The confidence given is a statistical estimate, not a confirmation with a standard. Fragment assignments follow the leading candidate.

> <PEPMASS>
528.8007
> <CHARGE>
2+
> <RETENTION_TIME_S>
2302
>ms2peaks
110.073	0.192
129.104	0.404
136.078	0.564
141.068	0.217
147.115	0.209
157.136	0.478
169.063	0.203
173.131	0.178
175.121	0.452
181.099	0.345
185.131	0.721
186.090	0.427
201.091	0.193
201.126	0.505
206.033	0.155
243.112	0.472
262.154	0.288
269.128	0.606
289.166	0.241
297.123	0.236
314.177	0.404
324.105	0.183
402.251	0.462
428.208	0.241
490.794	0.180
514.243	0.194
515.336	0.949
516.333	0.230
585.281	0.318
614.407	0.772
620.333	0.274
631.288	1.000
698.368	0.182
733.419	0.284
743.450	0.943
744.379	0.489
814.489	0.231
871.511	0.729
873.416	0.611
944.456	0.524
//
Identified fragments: y1 +R (175.121); y2 +N (289.166); y3 +I (402.251); y4 +L (515.336); y5 +V (614.407); y6 +E (743.450); y7 +A (814.489); y8 +G (871.511); b2 +AN (186.090); b3 +G (243.112); b2-NH3 (169.063); b4-NH3 (297.123)
Rank 1: ANGAEVLINR (prob. 99%)
Elemental formula: C44H77N15O15
Monoisotopic mass: 1055.5724 Da
Share of listed intensity explained: 38%
Bonds covered: 8 of 9
Neutral mass: 1055.587 Da
Order taken from the database: A1-N2

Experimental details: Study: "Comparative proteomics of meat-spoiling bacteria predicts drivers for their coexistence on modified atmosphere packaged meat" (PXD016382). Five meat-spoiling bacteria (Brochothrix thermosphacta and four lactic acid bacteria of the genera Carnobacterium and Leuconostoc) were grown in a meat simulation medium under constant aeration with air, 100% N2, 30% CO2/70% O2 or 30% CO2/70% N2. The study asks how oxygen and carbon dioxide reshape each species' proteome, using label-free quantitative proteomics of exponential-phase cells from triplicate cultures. Cleavage enzyme: trypsin. Peptides were fragmented with HCD and the spectra were recorded on Q Exactive HF-X.